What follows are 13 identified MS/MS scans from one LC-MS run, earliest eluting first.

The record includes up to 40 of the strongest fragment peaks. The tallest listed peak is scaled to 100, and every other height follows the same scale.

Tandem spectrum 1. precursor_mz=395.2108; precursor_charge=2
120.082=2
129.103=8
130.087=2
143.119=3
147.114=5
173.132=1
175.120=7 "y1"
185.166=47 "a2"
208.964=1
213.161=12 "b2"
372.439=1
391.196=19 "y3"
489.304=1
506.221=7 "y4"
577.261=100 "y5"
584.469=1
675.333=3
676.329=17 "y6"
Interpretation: LVADSER
Assignment confidence: 0.99
Error: +5.3 ppm; Backbone bonds with an ion: 5 of 6; Source protein: Methyl-accepting chemotaxis protein (C3Y92_00965, A0A4P6HHR0); Residues the ladder does not order: S5-E6

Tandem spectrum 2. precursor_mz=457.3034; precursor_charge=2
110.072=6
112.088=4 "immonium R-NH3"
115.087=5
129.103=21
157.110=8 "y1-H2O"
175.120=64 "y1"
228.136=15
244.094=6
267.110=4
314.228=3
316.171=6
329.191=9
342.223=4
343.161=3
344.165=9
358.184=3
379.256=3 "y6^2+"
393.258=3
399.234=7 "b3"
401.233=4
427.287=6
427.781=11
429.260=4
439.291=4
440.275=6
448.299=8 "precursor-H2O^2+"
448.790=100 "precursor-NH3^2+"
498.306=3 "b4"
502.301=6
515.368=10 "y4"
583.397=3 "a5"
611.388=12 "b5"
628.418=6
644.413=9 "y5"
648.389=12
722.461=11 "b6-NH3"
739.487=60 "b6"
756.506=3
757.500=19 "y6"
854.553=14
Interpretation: RLEVLKR
Assignment confidence: 0.99
Error: +5.9 ppm; Backbone bonds with an ion: 6 of 6; Source protein: Hydrogenase iron-sulfur subunit (C3Y92_00570, A0A4P6HF81); Residues the ladder does not order: none

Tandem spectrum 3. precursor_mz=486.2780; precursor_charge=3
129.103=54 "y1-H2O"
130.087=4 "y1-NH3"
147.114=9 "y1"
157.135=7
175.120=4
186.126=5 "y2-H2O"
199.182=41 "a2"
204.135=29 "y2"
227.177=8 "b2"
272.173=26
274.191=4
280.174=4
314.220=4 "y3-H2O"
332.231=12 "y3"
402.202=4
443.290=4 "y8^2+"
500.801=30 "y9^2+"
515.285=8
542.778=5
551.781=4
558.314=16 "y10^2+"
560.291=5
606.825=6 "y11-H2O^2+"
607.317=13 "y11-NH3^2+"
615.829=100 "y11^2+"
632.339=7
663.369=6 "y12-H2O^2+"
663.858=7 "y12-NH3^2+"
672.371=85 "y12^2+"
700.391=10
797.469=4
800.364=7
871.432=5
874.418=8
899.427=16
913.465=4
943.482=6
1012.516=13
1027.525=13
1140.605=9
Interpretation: ILDDDRINAVKGK
Assignment confidence: 0.99
Error: +5.2 ppm; Backbone bonds with an ion: 8 of 12; Source protein: Heterodisulfide reductase subunit A (C3Y92_17700, A0A4P6I4P8); Residues the ladder does not order: R6-V10

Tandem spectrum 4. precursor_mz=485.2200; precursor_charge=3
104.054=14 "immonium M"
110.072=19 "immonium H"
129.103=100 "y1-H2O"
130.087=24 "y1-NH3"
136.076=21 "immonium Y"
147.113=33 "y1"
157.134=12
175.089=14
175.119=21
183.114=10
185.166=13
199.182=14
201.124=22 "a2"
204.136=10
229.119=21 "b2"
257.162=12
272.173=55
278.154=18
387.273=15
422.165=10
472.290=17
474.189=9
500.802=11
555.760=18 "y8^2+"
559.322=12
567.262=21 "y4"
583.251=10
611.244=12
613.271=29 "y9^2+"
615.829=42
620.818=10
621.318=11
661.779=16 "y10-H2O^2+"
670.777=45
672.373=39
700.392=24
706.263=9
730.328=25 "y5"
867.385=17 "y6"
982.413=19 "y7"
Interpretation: LDDKDHYSWM(ox)K
Assignment confidence: 0.95
Error: +2.6 ppm; Backbone bonds with an ion: 7 of 10; Source protein: Periplasmic [NiFe] hydrogenase large subunit (C3Y92_13770, A0A4V0YR16); Residues the ladder does not order: L1-D2, S8-M10

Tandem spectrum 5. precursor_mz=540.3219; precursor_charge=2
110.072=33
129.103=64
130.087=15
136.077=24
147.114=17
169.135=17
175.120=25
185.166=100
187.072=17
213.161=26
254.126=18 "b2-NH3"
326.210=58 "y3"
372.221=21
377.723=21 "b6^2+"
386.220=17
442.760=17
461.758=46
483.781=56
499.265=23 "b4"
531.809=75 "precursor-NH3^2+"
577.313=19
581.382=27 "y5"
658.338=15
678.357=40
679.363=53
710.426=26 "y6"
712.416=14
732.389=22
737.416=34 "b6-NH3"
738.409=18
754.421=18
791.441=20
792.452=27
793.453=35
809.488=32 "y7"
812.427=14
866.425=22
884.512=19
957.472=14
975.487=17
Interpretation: NRVEVRPPL
Assignment confidence: 0.99
Error: +4.2 ppm; Backbone bonds with an ion: 4 of 8; Source protein: diguanylate cyclase (C3Y92_02760, A0A4P6HGX3); Residues the ladder does not order: N1-R2, V5-R6, P7-L9

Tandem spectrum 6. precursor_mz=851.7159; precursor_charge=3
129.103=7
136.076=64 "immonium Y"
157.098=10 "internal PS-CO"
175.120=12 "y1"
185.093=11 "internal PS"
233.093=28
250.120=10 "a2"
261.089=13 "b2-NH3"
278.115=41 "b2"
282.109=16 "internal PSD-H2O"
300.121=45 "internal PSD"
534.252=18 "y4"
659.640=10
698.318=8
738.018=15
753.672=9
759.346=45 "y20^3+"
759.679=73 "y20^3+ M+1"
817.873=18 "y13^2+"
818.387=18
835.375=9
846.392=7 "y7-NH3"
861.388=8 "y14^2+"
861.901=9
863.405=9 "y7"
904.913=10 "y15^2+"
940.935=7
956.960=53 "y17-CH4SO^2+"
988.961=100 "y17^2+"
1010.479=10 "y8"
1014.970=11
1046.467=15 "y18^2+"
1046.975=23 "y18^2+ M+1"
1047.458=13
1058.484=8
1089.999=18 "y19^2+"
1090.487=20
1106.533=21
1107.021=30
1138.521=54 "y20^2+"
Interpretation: YNPSDPASSPHM(ox)DKFTLDETER
Assignment confidence: 0.99
Error: +5.2 ppm; Backbone bonds with an ion: 11 of 21; Source protein: Fumarate reductase iron-sulfur subunit (frdB, A0A4P6HL12); Residues the ladder does not order: Y1-N2, P6-A7, P10-K14, T16-D18, E19-E21

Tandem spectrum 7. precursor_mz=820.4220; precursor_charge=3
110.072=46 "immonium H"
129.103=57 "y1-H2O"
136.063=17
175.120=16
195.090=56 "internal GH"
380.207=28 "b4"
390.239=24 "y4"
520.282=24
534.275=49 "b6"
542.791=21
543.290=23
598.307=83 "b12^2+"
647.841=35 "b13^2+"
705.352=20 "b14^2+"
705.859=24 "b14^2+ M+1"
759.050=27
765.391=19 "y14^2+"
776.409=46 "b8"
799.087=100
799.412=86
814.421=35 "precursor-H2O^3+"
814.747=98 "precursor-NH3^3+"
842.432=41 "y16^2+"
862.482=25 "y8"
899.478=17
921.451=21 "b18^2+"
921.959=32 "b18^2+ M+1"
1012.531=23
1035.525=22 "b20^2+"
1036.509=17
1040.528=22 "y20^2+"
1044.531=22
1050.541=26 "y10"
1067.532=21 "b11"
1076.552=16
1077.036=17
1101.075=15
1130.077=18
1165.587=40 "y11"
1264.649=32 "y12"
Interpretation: GKGHGPELPGHQVDSTMLIDATAK
Assignment confidence: 0.90
Error: +6.8 ppm; Backbone bonds with an ion: 11 of 23; Source protein: Carboxylase (C3Y92_05155, A0A4V0YQK9); Residues the ladder does not order: G1-H4, G5-P6, E7-L8, P9-G10, S15-T16, M17-L18, I19-D20, A21-K24

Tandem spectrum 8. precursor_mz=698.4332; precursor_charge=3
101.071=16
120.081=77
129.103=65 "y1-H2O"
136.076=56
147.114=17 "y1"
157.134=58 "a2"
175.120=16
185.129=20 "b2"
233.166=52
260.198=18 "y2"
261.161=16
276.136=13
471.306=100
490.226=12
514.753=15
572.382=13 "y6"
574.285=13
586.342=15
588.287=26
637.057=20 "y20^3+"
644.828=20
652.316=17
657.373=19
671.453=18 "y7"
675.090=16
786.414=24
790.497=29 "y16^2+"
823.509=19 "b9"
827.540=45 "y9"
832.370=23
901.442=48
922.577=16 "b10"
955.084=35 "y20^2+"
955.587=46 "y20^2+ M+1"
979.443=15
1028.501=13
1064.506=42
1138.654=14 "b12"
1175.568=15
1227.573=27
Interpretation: ALGGSKPLVVTDKGVVAAGILK
Assignment confidence: 0.90
Error: +7.5 ppm; Backbone bonds with an ion: 10 of 21; Source protein: L-threonine dehydrogenase (C3Y92_07540, A0A4P6HJ25); Residues the ladder does not order: A1-L2, G3-K6, P7-V9, T11-D12, G14-V15, A17-I20

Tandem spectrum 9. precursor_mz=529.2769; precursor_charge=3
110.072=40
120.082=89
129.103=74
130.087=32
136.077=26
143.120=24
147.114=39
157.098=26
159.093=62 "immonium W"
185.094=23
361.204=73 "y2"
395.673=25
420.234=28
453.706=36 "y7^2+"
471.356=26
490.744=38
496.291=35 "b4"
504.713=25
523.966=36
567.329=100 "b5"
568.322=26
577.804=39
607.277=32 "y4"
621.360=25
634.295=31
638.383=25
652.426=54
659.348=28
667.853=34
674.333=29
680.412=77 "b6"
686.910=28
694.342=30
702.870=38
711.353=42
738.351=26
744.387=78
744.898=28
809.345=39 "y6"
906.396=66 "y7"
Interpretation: RLPEALPAMMDWR
Assignment confidence: 0.99
Error: +11.6 ppm; Backbone bonds with an ion: 6 of 12; Source protein: Class I SAM-dependent methyltransferase (C3Y92_01055, A0A4P6HJD0); Residues the ladder does not order: R1-E4, A8-M9, M10-D11, W12-R13

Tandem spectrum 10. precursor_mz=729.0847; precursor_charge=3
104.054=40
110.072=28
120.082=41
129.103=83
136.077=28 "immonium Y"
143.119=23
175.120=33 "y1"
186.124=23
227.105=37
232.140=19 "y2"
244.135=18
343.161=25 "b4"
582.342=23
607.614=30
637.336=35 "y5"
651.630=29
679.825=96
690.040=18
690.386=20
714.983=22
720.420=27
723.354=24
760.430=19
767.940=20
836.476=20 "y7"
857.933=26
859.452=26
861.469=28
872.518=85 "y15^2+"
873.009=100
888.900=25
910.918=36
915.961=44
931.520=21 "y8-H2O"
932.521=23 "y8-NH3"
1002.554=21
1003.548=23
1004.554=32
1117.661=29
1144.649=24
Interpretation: AGVDVPIKVDLELAKYLEGR
Assignment confidence: 0.90
Error: +7.7 ppm; Backbone bonds with an ion: 6 of 19; Source protein: nitrite reductase (cytochrome; ammonia-forming) (C3Y92_17155, A0A4P6HQ15); Residues the ladder does not order: A1-D4, P6-L13, A14-K15, Y16-E18

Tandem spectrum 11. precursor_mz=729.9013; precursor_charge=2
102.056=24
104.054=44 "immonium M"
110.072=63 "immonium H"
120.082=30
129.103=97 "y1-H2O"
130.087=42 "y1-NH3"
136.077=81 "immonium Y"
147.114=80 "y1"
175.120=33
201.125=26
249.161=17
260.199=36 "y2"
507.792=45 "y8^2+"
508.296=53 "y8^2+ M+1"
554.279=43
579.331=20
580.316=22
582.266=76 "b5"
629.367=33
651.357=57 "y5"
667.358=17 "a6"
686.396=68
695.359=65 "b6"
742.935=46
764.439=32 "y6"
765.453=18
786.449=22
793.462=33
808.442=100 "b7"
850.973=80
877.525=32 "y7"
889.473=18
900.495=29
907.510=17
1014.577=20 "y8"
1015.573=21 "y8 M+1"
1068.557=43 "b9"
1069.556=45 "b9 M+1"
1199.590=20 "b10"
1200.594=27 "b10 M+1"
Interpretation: (pyro)-QGYIHLLPYMLK
Assignment confidence: 0.99
Error: +9.6 ppm; Backbone bonds with an ion: 7 of 11; Source protein: Pyruvate carboxylase (C3Y92_12890, A0A4P6HN69); Residues the ladder does not order: Q1-I4, P8-Y9

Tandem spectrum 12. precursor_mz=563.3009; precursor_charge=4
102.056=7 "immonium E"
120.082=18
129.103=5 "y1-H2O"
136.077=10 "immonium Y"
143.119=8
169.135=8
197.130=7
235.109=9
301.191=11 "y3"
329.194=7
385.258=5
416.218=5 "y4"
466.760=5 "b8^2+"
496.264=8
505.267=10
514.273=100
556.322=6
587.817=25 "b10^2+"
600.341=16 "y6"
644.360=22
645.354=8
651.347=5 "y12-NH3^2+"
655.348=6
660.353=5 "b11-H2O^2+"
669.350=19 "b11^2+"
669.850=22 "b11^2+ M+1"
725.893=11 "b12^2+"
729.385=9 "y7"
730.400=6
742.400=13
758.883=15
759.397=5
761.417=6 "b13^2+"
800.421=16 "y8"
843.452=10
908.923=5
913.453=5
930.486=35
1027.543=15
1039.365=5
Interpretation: DKHTVLHTLEYLAEALDGPK
Assignment confidence: 0.90
Error: +2.4 ppm; Backbone bonds with an ion: 8 of 19; Source protein: FAD-binding oxidoreductase (C3Y92_05360, A0A4P6HLB4); Residues the ladder does not order: D1-T8, L9-E10, A15-L16, G18-K20

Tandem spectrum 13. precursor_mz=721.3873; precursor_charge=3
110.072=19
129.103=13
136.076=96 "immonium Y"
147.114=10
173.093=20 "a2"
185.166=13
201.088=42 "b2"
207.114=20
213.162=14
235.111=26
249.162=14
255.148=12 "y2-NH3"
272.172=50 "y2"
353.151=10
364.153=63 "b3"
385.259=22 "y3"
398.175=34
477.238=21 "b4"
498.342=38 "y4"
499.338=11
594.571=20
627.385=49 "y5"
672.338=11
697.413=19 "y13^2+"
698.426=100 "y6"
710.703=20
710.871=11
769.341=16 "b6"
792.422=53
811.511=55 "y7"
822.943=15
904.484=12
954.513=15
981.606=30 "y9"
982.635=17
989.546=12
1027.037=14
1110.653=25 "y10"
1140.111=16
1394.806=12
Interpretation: AEYIYEPSVEGLLAELLPR
Assignment confidence: 0.99
Error: +4.3 ppm; Backbone bonds with an ion: 12 of 18; Source protein: ATP synthase gamma chain (atpG, A0A4P6HS73); Residues the ladder does not order: A1-E2, Y5-E6, P7-V9, G11-L12, P18-R19

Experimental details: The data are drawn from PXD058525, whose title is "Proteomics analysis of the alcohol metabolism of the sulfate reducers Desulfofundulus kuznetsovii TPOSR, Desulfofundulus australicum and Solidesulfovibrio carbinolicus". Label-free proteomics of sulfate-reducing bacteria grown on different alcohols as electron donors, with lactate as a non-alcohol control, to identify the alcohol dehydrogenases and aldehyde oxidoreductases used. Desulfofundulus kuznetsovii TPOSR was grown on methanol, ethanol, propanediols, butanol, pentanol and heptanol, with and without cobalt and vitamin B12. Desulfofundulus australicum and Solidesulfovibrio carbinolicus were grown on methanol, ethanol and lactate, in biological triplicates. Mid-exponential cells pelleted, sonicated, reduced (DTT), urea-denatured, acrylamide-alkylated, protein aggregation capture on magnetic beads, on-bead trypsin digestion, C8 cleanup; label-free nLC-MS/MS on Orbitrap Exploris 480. The sample: material: cells; genotype: wild type; treatment: electron donor: methanol; dose: 20 mM; medium: sulfate basal medium with cobalt and vitamin B12; time: mid-exponential phase. The digesting enzyme was trypsin. MS2 spectra: HCD, acquired on Orbitrap Exploris 480.